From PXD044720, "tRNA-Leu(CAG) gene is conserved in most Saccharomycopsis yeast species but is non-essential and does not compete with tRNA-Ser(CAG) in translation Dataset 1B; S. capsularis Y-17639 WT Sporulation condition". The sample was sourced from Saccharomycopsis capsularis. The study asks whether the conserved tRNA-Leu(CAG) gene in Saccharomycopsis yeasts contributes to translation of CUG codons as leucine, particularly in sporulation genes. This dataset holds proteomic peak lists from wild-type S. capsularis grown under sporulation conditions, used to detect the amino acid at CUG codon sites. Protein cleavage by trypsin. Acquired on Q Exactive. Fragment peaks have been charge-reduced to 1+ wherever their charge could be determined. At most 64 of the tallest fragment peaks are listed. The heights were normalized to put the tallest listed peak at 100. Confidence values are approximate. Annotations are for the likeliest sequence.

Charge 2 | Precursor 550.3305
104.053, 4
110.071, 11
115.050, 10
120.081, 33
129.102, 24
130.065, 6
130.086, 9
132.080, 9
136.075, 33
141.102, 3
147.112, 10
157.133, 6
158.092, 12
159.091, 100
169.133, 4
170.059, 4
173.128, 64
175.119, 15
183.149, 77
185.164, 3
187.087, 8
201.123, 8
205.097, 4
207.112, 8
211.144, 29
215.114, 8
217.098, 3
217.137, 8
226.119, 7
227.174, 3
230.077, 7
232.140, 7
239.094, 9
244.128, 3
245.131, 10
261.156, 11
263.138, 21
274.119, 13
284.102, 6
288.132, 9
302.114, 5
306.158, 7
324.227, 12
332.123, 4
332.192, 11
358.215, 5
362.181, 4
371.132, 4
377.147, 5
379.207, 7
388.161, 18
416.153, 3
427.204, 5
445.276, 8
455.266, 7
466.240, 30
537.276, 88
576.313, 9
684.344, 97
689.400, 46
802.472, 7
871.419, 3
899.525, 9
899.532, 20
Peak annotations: 147.112 y1, 261.156 y2, 332.192 y3, 445.276 y4, 576.313 y5, 689.400 y6, 899.532 y8, 201.123 b2, 129.102 y1-H2O, 130.086 y1-NH3, 244.128 y2-NH3, 173.128 a2, 324.227 IPI internal, 358.215 ILM internal, 455.266 PILM internal, 104.053 immonium M
Peptide candidates:
- SIPILMLANK: almost certain
Mods: none
Formula: C50H90N12O13S
Precursor error: -0.6 ppm
From protein: Arf family GTPase (DASC09_042730, A0AAV5QPV3)
Protein positions: 137-146
Stretches of unproven order: S1-I2, P3-I4